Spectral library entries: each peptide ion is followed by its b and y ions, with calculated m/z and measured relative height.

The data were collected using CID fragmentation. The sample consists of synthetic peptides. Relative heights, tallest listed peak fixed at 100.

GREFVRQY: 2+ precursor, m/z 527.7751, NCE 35
    '182.081': 19 y1
    '214.130': 12 b2
    '283.158': 4 y4++
    '310.140': 8 y2
    '343.172': 15 b3
    '373.209': 100 b6++
    '437.238': 73 b7++
    '466.241': 42 y3
    '490.241': 23 b4
    '499.264': 19 y7++
    '565.309': 19 y4
    '589.309': 62 b5
    '712.378': 58 y5
    '745.410': 19 b6
    '841.420': 54 y6
    '873.469': 8 b7

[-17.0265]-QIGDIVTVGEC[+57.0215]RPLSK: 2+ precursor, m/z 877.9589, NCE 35
    '282.145': 1 b3
    '397.172': 37 b4
    '444.282': 7 y4
    '473.742': 2 y8++
    '510.256': 40 b5
    '523.277': 3 y9++
    '573.800': 12 y10++
    '600.383': 5 y5
    '609.324': 15 b6
    '623.335': 10 y11++
    '679.877': 60 y12++
    '710.372': 9 b7
    '737.390': 2 y13++
    '760.413': 25 y6
    '761.390': 7 b14++
    '765.901': 5 y14++
    '889.456': 6 y7
    '946.477': 100 y8
    '1045.546': 32 y9
    '1146.594': 78 y10
    '1245.662': 17 y11
    '1311.636': 13 b12
    '1521.773': 4 b14
    '1608.805': 4 b15

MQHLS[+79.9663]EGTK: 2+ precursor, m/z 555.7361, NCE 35
    '217.616': 3 y4++
    '248.160': 4 y2
    '260.106': 49 b2
    '301.115': 2 y5++
    '305.182': 22 y3
    '357.657': 1 y6++
    '397.165': 46 b3
    '403.649': 5 b6++
    '426.187': 100 y7++
    '432.160': 21 b7++
    '434.225': 27 y4
    '482.683': 15 b8++
    '490.216': 12 y8++
    '510.249': 43 b4
    '601.223': 32 y5
    '677.248': 2 b5
    '714.307': 13 y6
    '806.290': 9 b6
    '851.366': 84 y7
    '863.312': 9 b7
    '964.359': 4 b8

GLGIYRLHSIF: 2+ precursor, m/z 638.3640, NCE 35
    '228.134': 3 b3
    '279.170': 2 y2
    '341.218': 2 b4
    '366.202': 2 y3
    '455.767': 27 b8++
    '468.259': 2 y7++
    '499.283': 72 b9++
    '503.261': 10 y4
    '504.282': 4 b5
    '524.801': 8 y8++
    '553.311': 31 y9++
    '555.825': 100 b10++
    '609.853': 15 y10++
    '616.345': 16 y5
    '660.383': 5 b6
    '772.446': 9 y6
    '773.467': 18 b7
    '910.526': 37 b8
    '935.510': 24 y7
    '997.558': 10 b9
    '1048.594': 2 y8
    '1105.615': 4 y9

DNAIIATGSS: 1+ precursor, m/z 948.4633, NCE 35
    '301.114': 3 b3
    '351.151': 3 y4
    '414.198': 14 b4
    '422.188': 5 y5
    '527.282': 26 b5
    '535.272': 18 y6
    '598.320': 31 b6
    '648.356': 3 y7
    '699.367': 43 b7
    '719.393': 2 y8
    '756.389': 43 b8
    '833.436': 1 y9
    '843.421': 100 b9

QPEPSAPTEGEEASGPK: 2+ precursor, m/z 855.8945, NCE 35
    '301.187': 1 y3
    '355.161': 1 b3
    '388.219': 2 y4
    '459.256': 2 y5
    '551.257': 2 y11++
    '586.775': 1 y12++
    '588.299': 2 y6
    '678.818': 32 y14++
    '717.341': 1 y7
    '743.339': 4 y15++
    '774.363': 10 y8
    '791.865': 1 y16++
    '903.405': 4 y9
    '1004.453': 2 y10
    '1101.506': 100 y11
    '1172.543': 13 y12
    '1259.575': 2 y13
    '1356.628': 7 y14

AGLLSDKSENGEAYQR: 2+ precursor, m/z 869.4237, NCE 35
    '303.178': 2 y2
    '355.234': 6 b4
    '442.266': 5 b5
    '451.235': 2 b9++
    '466.241': 14 y3
    '527.233': 4 y9++
    '537.278': 31 y4
    '557.293': 11 b6
    '591.281': 15 y10++
    '636.807': 2 b13++
    '648.794': 5 y11++
    '666.321': 7 y5
    '685.388': 12 b7
    '692.310': 27 y12++
    '718.339': 5 b14++
    '723.342': 43 y6
    '748.852': 30 y13++
    '772.420': 12 b8
    '782.368': 2 b15++
    '805.394': 40 y14++
    '833.905': 19 y15++
    '837.385': 57 y7
    '901.463': 14 b9
    '966.428': 27 y8
    '1015.505': 15 b10
    '1053.460': 100 y9
    '1072.527': 4 b11
    '1181.555': 44 y10
    '1201.570': 10 b12
    '1272.607': 5 b13
    '1296.582': 22 y11
    '1383.614': 44 y12
    '1435.670': 5 b14
    '1496.698': 2 y13
    '1563.729': 4 b15

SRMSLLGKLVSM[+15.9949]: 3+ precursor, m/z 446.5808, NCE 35
    '166.053': 15 y1
    '231.610': 2 b4++
    '244.140': 2 b2
    '253.085': 54 y2
    '288.152': 6 b5++
    '297.170': 4 y5++
    '325.681': 8 y6++
    '344.694': 57 b6++
    '352.154': 5 y3
    '373.205': 11 b7++
    '375.181': 5 b3
    '382.223': 51 y7++
    '437.252': 61 b8++
    '438.765': 16 y8++
    '462.213': 2 b4
    '465.238': 6 y4
    '482.281': 2 y9++
    '493.794': 8 b9++
    '543.329': 100 b10++
    '547.801': 1 y10++
    '575.297': 43 b5
    '586.845': 48 b11++
    '593.333': 8 y5
    '650.354': 74 y6
    '688.381': 11 b6
    '745.403': 3 b7
    '763.438': 8 y7

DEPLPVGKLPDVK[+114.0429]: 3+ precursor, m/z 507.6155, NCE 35
    '180.616': 2 y2++
    '245.077': 13 b2
    '261.156': 2 y1
    '286.656': 1 y4++
    '360.224': 1 y2
    '455.214': 2 b4
    '475.251': 1 y3
    '533.816': 16 y9++
    '572.304': 3 y4
    '581.311': 2 b11++
    '590.358': 2 y10++
    '630.845': 2 b12++
    '638.885': 100 y11++
    '1066.625': 1 y9

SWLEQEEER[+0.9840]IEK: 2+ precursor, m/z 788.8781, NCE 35
    '274.119': 50 b2
    '276.155': 16 y2
    '387.203': 33 b3
    '389.239': 35 y3
    '516.245': 36 b4
    '531.259': 6 y8++
    '546.325': 30 y4
    '594.762': 1 b9++
    '595.780': 5 y9++
    '644.304': 25 b5
    '652.322': 68 y10++
    '675.367': 33 y5
    '715.825': 8 b11++
    '745.362': 24 y11++
    '773.346': 31 b6
    '804.410': 45 y6
    '902.389': 17 b7
    '933.452': 60 y7
    '1031.432': 29 b8
    '1061.511': 71 y8
    '1188.517': 28 b9
    '1190.554': 100 y9
    '1301.601': 38 b10
    '1303.638': 62 y10
    '1430.643': 44 b11